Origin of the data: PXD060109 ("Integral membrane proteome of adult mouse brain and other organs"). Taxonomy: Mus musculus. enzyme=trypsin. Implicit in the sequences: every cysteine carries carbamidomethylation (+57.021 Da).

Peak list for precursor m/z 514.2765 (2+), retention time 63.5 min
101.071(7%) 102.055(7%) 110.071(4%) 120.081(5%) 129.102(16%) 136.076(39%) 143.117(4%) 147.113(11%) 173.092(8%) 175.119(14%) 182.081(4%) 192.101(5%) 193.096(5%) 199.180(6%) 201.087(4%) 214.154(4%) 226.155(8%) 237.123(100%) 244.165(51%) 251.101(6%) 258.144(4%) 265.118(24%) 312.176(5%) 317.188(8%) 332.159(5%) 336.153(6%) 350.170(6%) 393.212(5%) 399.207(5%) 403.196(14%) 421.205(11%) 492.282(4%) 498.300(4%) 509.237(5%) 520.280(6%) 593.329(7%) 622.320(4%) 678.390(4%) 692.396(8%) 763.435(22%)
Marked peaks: 147.113 = y1, 244.165 = y2, 593.329 = y5, 692.396 = y6, 763.435 = y7, 265.118 = b2, 336.153 = b3, 129.102 = y1-H2O, 226.155 = y2-H2O, 237.123 = a2, 251.101 = int SY, 258.144 = int AVS, 332.159 = int VSY-H2O, 350.170 = int VSY, 421.205 = int YAVS, 136.076 = immonium Y
Assignment: TYAVSYVPK
Confidence: 0.99
Modifications: none | Chemical formula: C49H74N10O14 | Calculated monoisotopic mass: 1026.5386 Da | Error: -0.1 ppm | Explained intensity: 70% | Cleavages seen: 5 of 8 | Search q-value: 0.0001 | Taxon: Mus musculus | Observed mass: 1026.538 Da